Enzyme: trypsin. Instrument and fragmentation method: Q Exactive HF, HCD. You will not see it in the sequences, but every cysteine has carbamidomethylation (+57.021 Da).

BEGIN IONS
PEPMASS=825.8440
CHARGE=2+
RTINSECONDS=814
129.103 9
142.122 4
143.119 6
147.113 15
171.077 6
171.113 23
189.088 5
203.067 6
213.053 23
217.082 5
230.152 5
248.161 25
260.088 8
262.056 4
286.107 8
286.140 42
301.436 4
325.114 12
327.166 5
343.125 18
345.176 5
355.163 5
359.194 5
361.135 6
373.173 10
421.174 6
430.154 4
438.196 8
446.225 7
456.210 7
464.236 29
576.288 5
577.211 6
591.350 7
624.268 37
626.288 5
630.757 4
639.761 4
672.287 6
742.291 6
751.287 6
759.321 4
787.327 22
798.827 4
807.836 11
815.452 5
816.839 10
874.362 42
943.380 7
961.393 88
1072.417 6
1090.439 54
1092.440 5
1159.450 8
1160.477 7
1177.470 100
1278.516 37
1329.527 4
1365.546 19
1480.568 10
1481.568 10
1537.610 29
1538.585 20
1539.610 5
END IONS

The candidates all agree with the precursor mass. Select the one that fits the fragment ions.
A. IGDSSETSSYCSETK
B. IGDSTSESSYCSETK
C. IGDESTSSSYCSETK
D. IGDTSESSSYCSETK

Answer: B
Totals of matched b and y ions: 15 for A, 17 for B, 12 for C and 13 for D.

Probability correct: 0.99
Fragment annotation: {"y10": 1177.470, "y8": 961.393, "y9": 1090.439, "b3": 286.140, "y7": 874.362, "y11": 1278.516, "y5": 624.268, "y14": 1537.610, "y4": 464.236, "y2": 248.161, "b2": 171.113, "y6": 787.327, "y12": 1365.546, "y1": 147.113, "y13+i": 1481.568, "b4": 373.173, "p-H2O²⁺": 816.839, "y13": 1480.568, "y1-H2O": 129.103, "y10-H2O": 1159.450, "int. GDS": 260.088, "b5-H2O": 456.210, "y8-H2O": 943.380, "y4-H2O": 446.225, "y9-H2O": 1072.417, "a2": 143.119, "int. DS": 203.067, "int. ST-H2O": 171.077, "int. GDST": 361.135, "b7-H2O": 672.287, "b4-H2O": 355.163, "int. ST": 189.088, "a4": 345.176, "y3-H2O": 359.194, "y2-H2O": 230.152, "int. SE": 217.082, "y11-H2O²⁺": 630.757, "y11²⁺": 639.761, "b8-H2O": 759.321}